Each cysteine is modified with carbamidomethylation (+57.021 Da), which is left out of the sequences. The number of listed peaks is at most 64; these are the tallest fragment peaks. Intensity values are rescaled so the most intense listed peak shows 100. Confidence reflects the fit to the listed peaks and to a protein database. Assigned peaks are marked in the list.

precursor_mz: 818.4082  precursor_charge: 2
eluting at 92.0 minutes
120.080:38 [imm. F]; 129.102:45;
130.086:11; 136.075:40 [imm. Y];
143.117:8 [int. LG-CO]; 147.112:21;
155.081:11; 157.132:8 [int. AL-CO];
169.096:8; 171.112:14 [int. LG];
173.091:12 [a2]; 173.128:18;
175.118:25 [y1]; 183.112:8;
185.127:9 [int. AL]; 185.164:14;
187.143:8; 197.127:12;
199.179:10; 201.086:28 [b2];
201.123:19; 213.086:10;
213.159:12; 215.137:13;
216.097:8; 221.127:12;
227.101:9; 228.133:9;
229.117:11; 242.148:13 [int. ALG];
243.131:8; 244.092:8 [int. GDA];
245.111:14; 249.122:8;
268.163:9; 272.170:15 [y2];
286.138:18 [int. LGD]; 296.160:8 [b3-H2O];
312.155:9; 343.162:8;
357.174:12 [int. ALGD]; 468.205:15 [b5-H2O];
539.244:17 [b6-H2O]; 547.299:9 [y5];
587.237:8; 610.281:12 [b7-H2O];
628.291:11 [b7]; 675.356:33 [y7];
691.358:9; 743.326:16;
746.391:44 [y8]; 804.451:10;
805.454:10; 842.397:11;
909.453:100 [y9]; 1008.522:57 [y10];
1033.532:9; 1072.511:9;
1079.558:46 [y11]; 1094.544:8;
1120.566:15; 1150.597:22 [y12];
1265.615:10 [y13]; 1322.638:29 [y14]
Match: EALGDAAVYAGAGAFPR, probability 0.99
PTMs: none; Precursor mass error: -2.1 ppm; Cleavages seen: 12 of 16; Order not shown by the fragments: E1-A2, G11-A12, G13-F15

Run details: The proteins were cleaved with trypsin. MS/MS on Q Exactive Plus, fragmentation by HCD.